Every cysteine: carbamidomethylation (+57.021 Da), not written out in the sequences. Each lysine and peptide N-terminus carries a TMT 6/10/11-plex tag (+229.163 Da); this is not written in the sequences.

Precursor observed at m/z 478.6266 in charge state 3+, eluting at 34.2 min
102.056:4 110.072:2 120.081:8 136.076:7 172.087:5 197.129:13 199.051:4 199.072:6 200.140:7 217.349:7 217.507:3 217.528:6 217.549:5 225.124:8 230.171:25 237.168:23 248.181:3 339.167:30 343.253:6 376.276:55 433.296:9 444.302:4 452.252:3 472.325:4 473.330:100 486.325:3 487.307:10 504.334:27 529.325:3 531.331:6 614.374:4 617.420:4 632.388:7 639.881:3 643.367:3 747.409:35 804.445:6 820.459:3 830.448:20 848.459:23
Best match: LTSTDTLPK [99%]
Precursor mass error: +2.6 ppm | Cleavages seen: 8 of 8 | Protein match: Protein 4.1 (Epb41, A6ISR5) | Protein's organism: Rattus norvegicus | Order not fixed by the main ion series: none
Peak assignments:
m/z 230.171: intact tag
m/z 237.168: y2^2+
m/z 343.253: b1
m/z 376.276: y1
m/z 444.302: b2
m/z 473.330: y2
m/z 531.331: b3
m/z 614.374: b4-H2O
m/z 632.388: b4
m/z 747.409: b5
m/z 820.459: a6
m/z 830.448: b6-H2O
m/z 848.459: b6

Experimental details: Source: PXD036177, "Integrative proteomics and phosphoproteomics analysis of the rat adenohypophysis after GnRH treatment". The biological material was derived from Rattus norvegicus. Conditions of this sample: material: adenohypophysis; multiplexed conditions: negative control and GnRH (gonadorelin) treated. Peptides were produced with trypsin as the protease. These are HCD spectra acquired on Q Exactive HF.